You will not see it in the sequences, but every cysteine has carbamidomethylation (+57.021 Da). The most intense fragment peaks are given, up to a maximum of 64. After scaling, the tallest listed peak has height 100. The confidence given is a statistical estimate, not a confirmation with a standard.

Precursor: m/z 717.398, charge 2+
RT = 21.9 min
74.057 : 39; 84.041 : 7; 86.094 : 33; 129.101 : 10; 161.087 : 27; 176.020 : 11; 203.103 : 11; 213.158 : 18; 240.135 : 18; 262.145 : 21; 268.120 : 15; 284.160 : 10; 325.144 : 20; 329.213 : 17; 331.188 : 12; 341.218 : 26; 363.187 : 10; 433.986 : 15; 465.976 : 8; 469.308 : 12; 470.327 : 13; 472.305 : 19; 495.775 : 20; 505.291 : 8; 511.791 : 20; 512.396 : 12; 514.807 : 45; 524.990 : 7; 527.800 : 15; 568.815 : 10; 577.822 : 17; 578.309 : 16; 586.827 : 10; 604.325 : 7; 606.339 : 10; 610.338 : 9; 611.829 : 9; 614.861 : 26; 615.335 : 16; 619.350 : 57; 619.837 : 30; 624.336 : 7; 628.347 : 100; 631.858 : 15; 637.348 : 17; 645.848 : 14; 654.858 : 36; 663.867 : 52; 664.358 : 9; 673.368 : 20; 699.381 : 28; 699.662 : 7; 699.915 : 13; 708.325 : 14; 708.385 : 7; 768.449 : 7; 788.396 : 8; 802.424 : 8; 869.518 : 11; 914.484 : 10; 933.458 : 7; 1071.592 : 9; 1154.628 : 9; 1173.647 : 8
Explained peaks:
y4	363.187
b2 +VI	213.158
b3 +Q	341.218
b4 +K	469.308
b7 +PTT	768.449
b8 +T	869.518
b10 +TT	1071.592
b11^2 +T	586.827
b12^2 +T	637.348
b10-NH3^2	527.800
b11-H2O	1154.628
b11-H2O^2	577.822
b11-NH3^2	578.309
b12-H2O^2	628.347
b13-H2O^2	663.867
b13-NH3^2	664.358
prec-H2O^2	708.385
Imm-L/I	86.094
Interpretation: VIQKPTTTTTTTAA, 99%
PTMs: none
Molecular formula: C61H108N16O23
Monoisotopic mass: 1432.7773 Da
Bond coverage: 8 of 13
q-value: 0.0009
Protein match: Ribulose bisphosphate carboxylase small subunit, chloroplastic (RBCS, W9R3P1)
Protein positions: 163-176
Observed mass: 1432.781 Da

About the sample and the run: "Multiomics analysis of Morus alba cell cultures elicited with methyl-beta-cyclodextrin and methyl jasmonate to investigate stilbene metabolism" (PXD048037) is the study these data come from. The sample derives from Morus alba. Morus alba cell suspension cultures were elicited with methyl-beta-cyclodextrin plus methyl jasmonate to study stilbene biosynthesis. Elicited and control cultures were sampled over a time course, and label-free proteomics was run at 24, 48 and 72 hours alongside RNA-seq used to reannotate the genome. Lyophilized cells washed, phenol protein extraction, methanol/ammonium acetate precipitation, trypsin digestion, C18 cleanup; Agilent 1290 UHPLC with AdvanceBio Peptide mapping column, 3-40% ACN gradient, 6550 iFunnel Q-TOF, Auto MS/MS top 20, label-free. Recorded for this sample: material: suspension culture cells; extract: total protein, phenol extraction, tryptic digest. Protease for the digest: trypsin. Instrument: 6550 iFunnel Q-TOF LC/MS, CID.